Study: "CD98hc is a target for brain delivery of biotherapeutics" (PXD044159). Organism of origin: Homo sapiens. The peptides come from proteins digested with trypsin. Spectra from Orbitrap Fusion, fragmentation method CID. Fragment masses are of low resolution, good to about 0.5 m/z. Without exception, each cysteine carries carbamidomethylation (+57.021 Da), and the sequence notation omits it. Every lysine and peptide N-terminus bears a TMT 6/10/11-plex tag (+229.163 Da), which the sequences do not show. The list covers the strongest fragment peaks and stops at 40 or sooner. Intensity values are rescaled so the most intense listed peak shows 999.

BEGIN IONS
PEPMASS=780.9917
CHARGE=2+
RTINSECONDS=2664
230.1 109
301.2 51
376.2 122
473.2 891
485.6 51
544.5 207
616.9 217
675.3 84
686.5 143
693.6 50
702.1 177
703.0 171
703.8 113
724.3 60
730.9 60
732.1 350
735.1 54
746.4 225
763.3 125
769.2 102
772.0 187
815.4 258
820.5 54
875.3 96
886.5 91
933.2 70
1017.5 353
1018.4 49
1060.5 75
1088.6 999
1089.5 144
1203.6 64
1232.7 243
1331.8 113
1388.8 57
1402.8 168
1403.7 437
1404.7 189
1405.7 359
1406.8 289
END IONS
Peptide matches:
#1 VKEAMAPK, probability 0.99
Mods: only the fixed ones; Calculated monoisotopic mass: 1559.9678 Da; Precursor error: +0.7 ppm; Backbone bonds with an ion: 7 of 7; Source protein: Beta-casein (CSN2, P02666); Residues: 113-120; Species: Bos taurus; Precursor neutral mass: 1559.969 Da; Order taken from the database: none
Ion assignments:
301.2 a1
376.2 y1
473.2 y2
544.5 y3
616.9 y7++
675.3 y4
686.5 b2
746.4 y5
772.0 prec-H2O++
815.4 b3
875.3 y6
886.5 b4
1017.5 b5
1018.4 b5 iso1
1060.5 a6
1088.6 b6
1089.5 b6 iso1
1232.7 y7